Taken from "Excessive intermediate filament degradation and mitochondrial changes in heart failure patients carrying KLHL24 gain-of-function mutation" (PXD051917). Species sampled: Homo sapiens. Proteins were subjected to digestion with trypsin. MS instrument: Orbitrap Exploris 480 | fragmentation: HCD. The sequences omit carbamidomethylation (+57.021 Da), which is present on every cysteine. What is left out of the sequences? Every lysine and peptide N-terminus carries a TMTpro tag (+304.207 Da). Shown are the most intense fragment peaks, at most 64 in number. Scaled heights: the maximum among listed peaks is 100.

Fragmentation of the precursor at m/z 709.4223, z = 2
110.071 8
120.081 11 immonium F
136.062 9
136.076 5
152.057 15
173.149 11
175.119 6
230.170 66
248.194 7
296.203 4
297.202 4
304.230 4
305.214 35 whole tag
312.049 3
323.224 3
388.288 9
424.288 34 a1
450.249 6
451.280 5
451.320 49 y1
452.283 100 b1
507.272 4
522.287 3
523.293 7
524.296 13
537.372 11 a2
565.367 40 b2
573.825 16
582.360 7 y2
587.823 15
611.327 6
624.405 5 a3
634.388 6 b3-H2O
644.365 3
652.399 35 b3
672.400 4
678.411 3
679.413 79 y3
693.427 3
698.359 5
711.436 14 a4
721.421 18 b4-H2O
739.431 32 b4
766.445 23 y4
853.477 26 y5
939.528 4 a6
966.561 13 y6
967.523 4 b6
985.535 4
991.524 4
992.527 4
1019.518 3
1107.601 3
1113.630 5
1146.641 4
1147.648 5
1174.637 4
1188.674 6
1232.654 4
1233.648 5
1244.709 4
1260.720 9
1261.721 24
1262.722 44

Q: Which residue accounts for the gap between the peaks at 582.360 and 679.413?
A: The observed gap, 97.053, agrees with the residue mass of proline (P), 97.053.

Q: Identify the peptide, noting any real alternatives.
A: FISSPMK, very high, 99%

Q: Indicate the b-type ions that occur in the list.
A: b1, b2, b3, b4 and b6.

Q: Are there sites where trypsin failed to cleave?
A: Missed sites: 0.

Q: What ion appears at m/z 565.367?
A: At m/z 565.367 the ion is b2, which denotes the first 2 residues (FI), charge 1+.